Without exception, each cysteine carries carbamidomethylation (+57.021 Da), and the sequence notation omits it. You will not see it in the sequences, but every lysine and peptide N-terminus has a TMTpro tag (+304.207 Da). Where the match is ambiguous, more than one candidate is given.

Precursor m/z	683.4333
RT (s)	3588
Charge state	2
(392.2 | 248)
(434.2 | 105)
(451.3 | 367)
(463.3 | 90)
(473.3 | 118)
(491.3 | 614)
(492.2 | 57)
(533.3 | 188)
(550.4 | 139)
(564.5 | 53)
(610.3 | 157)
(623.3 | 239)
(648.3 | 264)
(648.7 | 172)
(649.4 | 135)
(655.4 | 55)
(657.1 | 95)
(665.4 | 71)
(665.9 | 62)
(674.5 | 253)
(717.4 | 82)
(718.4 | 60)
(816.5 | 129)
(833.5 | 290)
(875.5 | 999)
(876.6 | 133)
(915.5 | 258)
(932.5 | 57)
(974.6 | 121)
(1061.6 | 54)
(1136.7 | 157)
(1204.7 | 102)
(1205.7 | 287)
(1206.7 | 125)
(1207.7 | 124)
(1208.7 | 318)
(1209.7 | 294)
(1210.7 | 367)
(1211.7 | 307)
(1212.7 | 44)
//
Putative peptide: EVPTAIK (0.95)
Theoretical neutral mass: 1364.8524 Da
Share of listed intensity explained: 22%
Species: Streptomyces formicae
Observed mass: 1364.852 Da
Order taken from the database: P3-A5
Fragment ions: y1 +K at 451.3; y2 +I at 564.5; y5 +PTA at 833.5; y6 +V at 932.5; b1 +E at 434.2; b2 +V at 533.3; b6 at 915.5; y5-NH3 at 816.5; precursor-H2O 2+ at 674.5

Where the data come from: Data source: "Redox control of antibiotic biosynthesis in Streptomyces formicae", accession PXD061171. The sample derives from Streptomyces formicae. Conditions of this sample: material: whole-cell biomass; medium: SFM agar; time: 5 days growth. Protease used: trypsin. Run on Orbitrap Eclipse, fragmented with CID. Fragment m/z values are accurate only to about 0.5.